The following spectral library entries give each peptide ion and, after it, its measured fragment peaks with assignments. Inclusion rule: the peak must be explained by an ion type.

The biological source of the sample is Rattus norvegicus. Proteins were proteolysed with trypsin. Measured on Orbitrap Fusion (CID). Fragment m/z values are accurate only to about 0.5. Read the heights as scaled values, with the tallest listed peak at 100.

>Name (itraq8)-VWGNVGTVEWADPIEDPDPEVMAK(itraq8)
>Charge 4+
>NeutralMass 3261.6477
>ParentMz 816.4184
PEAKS
404.39 / 18.2 = b1
451.40 / 38.6 = y1
522.48 / 40.2 = y2
596.01 / 16.2 = y8^2+
653.47 / 65.2 = y3
654.49 / 20.9 = y3 M+1
752.46 / 82.3 = y4
860.54 / 15.0 = b5
880.54 / 100.0 = y13^2+
916.02 / 33.0 = y14^2+
978.66 / 24.7 = y6
1009.07 / 15.3 = y15^2+
1117.71 / 33.3 = b8
1118.69 / 19.0 = b8 M+1
1190.71 / 15.8 = y8
1246.75 / 40.1 = b9
1247.72 / 25.0 = b9 M+1
Estimated probability: 99%

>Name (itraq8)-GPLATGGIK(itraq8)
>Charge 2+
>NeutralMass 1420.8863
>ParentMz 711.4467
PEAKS
362.21 / 69.0 = b1
451.39 / 100.0 = y1
554.34 / 20.6 = b3-H2O
555.37 / 39.3 = b3-NH3
564.35 / 22.4 = y2
572.48 / 23.2 = b3
621.47 / 19.4 = y3
643.43 / 55.1 = b4
678.50 / 49.6 = y4
679.51 / 19.9 = y4 M+1
702.44 / 94.6 = prec-H2O^2+
744.50 / 23.5 = b5
779.43 / 53.2 = y5
850.52 / 29.2 = y6
858.48 / 23.3 = b7
971.63 / 69.4 = b8
972.60 / 28.0 = b8 M+1
1060.67 / 77.3 = y8
1061.65 / 40.3 = y8 M+1
Estimated probability: 99%

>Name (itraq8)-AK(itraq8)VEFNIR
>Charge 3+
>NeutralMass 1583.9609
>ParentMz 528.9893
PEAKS
376.30 / 40.5 = b1
404.83 / 55.0 = b2^2+
454.39 / 42.6 = b3^2+
518.93 / 100.0 = b4^2+
549.36 / 40.3 = y4
605.41 / 57.9 = y7^2+
649.42 / 45.0 = b6^2+
678.44 / 35.5 = y5
705.97 / 30.0 = b7^2+
777.43 / 28.9 = y6
Estimated probability: 99%

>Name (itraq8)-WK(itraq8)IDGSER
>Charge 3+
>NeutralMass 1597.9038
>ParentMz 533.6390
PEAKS
175.09 / 10.6 = y1
448.27 / 100.0 = y4
449.29 / 16.3 = y4 M+1
462.36 / 26.5 = b2^2+
491.30 / 16.6 = b1
518.88 / 25.3 = b3^2+
554.84 / 33.4 = y7^2+
563.23 / 17.2 = y5
576.37 / 98.6 = b4^2+
648.33 / 93.3 = b6^2+
676.28 / 19.3 = y6
712.88 / 30.9 = b7^2+
Estimated probability: 98%